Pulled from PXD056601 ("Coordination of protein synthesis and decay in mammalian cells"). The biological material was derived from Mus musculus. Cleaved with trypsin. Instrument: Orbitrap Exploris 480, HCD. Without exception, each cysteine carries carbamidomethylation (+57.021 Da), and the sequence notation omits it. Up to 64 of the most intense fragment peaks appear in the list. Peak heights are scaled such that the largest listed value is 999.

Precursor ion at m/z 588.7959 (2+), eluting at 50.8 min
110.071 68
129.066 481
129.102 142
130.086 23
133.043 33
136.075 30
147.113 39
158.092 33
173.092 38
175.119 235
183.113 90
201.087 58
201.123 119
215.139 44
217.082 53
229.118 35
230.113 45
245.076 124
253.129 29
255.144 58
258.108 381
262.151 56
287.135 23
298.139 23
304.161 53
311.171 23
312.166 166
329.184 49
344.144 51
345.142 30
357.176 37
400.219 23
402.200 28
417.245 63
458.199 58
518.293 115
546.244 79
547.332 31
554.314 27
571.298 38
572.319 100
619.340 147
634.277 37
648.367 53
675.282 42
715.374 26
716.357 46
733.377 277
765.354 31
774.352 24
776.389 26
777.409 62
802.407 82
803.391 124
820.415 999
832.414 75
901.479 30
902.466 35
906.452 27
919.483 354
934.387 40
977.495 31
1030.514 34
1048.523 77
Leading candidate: GAEVSNTTLER
Confidence: very strong, 99%
Precursor mass error: -0.8 ppm | Intensity explained: 67% | Cleavages seen: 9 of 10 | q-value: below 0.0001 | Protein match: Zinc phosphodiesterase ELAC protein 2 (Elac2, Q80Y81) | Observed mass: 1175.577 Da
Fragment assignments:
  129.066 b2
  158.092 y1-NH3
  175.119 y1
  201.123 int(EV-CO)
  215.139 int(TL)
  229.118 int(EV)
  230.113 a3
  258.108 b3
  287.135 y2-NH3
  304.161 y2
  329.184 a4
  357.176 b4
  400.219 y3-NH3
  402.200 y7-NH3 2+
  417.245 y3
  518.293 y4
  619.340 y5
  715.374 y6-H2O
  716.357 y6-NH3
  733.377 y6
  802.407 y7-H2O
  803.391 y7-NH3
  820.415 y7
  901.479 y8-H2O
  919.483 y8
  1030.514 y9-H2O
  1048.523 y9
Probable second peptide in the scan: EAAEETSALTR [z=2] - b2 201.087, y6 648.367, y7 777.409, y8 906.452, y9 977.495